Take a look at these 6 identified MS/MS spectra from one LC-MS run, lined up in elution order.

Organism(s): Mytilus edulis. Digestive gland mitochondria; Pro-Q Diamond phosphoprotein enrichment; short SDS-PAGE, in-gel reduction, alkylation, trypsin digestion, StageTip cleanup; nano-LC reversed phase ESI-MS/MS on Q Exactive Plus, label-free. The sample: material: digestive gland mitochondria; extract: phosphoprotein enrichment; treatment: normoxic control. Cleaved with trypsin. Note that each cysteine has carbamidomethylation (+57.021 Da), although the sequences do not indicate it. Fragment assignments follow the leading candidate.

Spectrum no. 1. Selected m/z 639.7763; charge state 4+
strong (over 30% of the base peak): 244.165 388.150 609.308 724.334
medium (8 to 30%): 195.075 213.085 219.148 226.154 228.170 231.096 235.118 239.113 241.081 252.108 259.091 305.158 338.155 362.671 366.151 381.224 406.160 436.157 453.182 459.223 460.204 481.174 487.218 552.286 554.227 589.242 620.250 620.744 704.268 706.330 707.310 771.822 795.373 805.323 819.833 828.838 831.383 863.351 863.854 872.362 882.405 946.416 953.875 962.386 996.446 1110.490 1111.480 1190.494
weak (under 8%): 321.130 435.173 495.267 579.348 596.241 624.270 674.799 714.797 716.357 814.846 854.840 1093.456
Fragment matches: 226.154 y2-18 | 228.170 VK internal | 231.096 a2 | 235.118 HP internal | 239.113 TH internal | 241.081 b2-18 | 244.165 y2 | 252.108 HN internal | 259.091 b2 | 305.158 y6(2+) | 362.671 y7(2+) | 366.151 HNN internal | 381.224 y3 | 388.150 b3-18 | 406.160 b3 | 453.182 HNNS internal | 460.204 KTDD internal | 487.218 b4-18 | 495.267 y4 | 552.286 y5 | 596.241 b10-17(2+) | 609.308 y6 | 624.270 y12(2+) | 674.799 y13(2+) | 706.330 y7-18 | 707.310 y7-17 | 714.797 b12-18(2+) | 716.357 b6-18 | 724.334 y7 | 771.822 b13-18(2+) | 795.373 y8 | 828.838 b14-18(2+) | 831.383 b7-18 | 872.362 b15-18(2+) | 882.405 y9 | 946.416 b8-18 | 953.875 y18-17(2+) | 962.386 y18(2+) | 996.446 y10 | 1093.456 b9 | 1110.490 y11
First choice: EEFVKTDDEDTHNNSADGGNHPK
Chance of being right: 0.99

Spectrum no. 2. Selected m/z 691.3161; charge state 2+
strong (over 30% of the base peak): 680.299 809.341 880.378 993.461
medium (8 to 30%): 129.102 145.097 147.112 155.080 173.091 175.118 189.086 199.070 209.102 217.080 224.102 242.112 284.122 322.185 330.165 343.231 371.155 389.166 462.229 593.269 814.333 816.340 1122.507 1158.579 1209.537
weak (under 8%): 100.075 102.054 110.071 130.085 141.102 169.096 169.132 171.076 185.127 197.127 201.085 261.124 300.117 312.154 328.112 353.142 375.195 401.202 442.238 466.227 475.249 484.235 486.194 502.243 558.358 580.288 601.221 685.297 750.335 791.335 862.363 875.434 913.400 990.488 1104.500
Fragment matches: 102.054 imm(E) | 145.097 a2 | 155.080 b2-18 | 171.076 TS-18 internal | 173.091 b2 | 175.118 y1 | 185.127 LA internal | 189.086 TS internal | 199.070 SE-18 internal | 201.085 AE internal | 217.080 SE internal | 242.112 b3-18 | 312.154 SEL-18 internal | 330.165 SEL internal | 371.155 b4-18 | 375.195 y3 | 389.166 b4 | 401.202 SELA internal | 462.229 y4 | 484.235 b5-18 | 502.243 b5 | 593.269 y5 | 680.299 y6 | 791.335 y7-18 | 809.341 y7 | 862.363 y8-18 | 880.378 y8 | 993.461 y9 | 1104.500 y10-18 | 1122.507 y10 | 1209.537 y11
First choice: ATSELAESMSAER
Chance of being right: 0.99

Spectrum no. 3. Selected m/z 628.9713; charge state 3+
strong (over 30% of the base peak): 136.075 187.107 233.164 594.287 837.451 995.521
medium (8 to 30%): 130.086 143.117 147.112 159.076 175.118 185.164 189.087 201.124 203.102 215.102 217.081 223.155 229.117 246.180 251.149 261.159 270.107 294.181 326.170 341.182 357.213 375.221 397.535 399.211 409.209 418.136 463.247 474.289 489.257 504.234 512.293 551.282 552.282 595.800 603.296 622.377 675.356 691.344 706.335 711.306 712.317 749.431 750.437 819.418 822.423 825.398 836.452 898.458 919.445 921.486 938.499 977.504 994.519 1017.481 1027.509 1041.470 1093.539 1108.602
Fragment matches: 130.086 y1-17 | 147.112 y1 | 223.155 a2 | 251.149 b2 | 463.247 y4 | 594.287 b5 | 691.344 b6 | 706.335 y6 | 819.418 y7 | 919.445 b8 | 1017.481 y9-64
First choice: HIEVDPLDM(+15.99)LNESQTK
Chance of being right: 0.90
Another precursor seems to contribute: FLGTSGAFVEVK/2 at m/z 627.84, with 246.180 y2 | 261.159 b2 | 375.221 y3 | 474.289 y4 | 836.452 y8 | 994.519 y10

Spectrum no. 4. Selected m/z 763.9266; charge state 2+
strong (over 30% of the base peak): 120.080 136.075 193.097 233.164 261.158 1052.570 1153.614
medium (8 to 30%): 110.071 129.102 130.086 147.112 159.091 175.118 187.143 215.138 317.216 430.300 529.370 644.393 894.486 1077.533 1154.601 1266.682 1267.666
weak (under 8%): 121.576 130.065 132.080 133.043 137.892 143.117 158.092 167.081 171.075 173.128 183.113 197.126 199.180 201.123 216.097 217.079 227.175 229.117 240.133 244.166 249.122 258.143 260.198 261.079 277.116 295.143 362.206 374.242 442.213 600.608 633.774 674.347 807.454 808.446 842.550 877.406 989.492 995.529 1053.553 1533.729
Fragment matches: 120.080 imm(F) | 129.102 y1-18 | 130.086 y1-17 | 136.075 imm(Y) | 147.112 y1 | 187.143 LT-28 internal | 197.126 LT-18 internal | 215.138 LT internal | 233.164 a2 | 260.198 y2 | 261.158 b2 | 317.216 y3 | 362.206 FLT internal | 374.242 b3 | 430.300 y4 | 529.370 y5 | 644.393 y6 | 807.454 y7 | 894.486 y8 | 995.529 y9 | 1052.570 y10 | 1153.614 y11 | 1266.682 y12 | 1267.666 b12
First choice: IFLTGTSYDVLGIK
Chance of being right: 0.99

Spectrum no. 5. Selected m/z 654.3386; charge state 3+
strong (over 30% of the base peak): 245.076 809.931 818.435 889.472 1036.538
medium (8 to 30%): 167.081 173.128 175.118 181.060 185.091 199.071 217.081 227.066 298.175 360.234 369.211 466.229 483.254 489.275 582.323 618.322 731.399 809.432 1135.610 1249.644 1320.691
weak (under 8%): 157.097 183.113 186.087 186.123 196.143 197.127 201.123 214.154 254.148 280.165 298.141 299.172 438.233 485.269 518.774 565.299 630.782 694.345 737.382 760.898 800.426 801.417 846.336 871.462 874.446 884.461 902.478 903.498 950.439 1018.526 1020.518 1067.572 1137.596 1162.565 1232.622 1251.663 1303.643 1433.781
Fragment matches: 157.097 PS-28 internal | 167.081 PS-18 internal | 173.128 SL-28 internal | 175.118 y1 | 183.113 SL-18 internal | 185.091 PS internal | 186.087 AN internal | 186.123 GK internal | 197.127 VP internal | 201.123 SL internal | 217.081 a2 | 227.066 b2-18 | 245.076 b2 | 280.165 PSL-18 internal | 298.175 PSL internal | 299.172 LAN internal | 360.234 y3 | 369.211 PSLA internal | 483.254 PSLAN internal | 489.275 y4 | 518.774 y9(2+) | 582.323 PSLANV internal | 618.322 y5 | 694.345 b7-18 | 731.399 y6 | 760.898 y14(2+) | 800.426 y7-18 | 801.417 y7-17 | 809.432 y15(2+) | 818.435 y7 | 871.462 y8-18 | 889.472 y8 | 1018.526 y9-18 | 1036.538 y9 | 1135.610 y10 | 1232.622 y11-17 | 1249.644 y11 | 1320.691 y12 | 1433.781 y13
First choice: EDVPSLANVFASLEEGKR
Chance of being right: 0.99

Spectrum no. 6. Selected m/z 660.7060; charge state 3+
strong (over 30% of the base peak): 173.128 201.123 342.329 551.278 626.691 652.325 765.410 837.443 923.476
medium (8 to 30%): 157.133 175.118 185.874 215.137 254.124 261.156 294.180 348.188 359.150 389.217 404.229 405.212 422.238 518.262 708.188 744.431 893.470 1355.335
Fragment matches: 173.128 a2 | 201.123 b2 | 215.137 LT internal | 261.156 LF internal | 294.180 y2 | 348.188 b3 | 389.217 FIQ internal | 404.229 y3-18 | 405.212 y3-17 | 422.238 y3 | 551.278 y4 | 652.325 y5 | 765.410 y6 | 923.476 y8
First choice: SLFIQELLLSALTEQFK
Chance of being right: 0.99